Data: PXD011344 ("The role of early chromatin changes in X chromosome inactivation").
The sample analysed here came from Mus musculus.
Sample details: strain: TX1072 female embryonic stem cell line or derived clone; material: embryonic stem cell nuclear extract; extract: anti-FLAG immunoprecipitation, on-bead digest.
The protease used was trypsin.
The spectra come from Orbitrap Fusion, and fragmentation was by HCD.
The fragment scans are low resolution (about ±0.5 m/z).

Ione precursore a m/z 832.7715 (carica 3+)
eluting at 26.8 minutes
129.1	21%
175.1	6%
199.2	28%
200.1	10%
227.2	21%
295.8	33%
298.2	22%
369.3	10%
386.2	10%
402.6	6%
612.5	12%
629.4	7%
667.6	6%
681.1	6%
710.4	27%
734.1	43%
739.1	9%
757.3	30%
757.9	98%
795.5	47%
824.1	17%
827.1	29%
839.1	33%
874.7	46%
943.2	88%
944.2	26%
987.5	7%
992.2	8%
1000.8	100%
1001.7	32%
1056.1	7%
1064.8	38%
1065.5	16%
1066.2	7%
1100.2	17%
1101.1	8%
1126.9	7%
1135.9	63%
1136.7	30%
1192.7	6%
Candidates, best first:
* IIAAKDHASIQMNVAEVDRTTGR: 99%
Molecular formula: C104H178N34O35S | Theoretical neutral mass: 2495.2915 Da | Precursor mass error: +0.5 ppm | Explained intensity: 70% | Bonds covered: 12 of 22 | Measured neutral mass: 2495.293 Da | Residues whose order the peaks leave open: Q11-E16, V17-D18, R19-G22
Annotation: 175.1 = y1+ | 295.8 = y5++ | 402.6 = y7++ | 739.1 = y13++ | 795.5 = y14++ | 839.1 = y15++ | 874.7 = y16++ | 943.2 = y17++ | 629.4 = y17+++ | 1000.8 = y18++ | 667.6 = y18+++ | 1064.8 = y19++ | 710.4 = y19+++ | 1100.2 = y20++ | 734.1 = y20+++ | 1135.9 = y21++ | 757.3 = y21+++ | 227.2 = b2+ | 298.2 = b3+ | 369.3 = b4+ | 612.5 = b6+ | 987.5 = y9-NH3+ | 199.2 = a2+ | 827.1 = p-H2O+++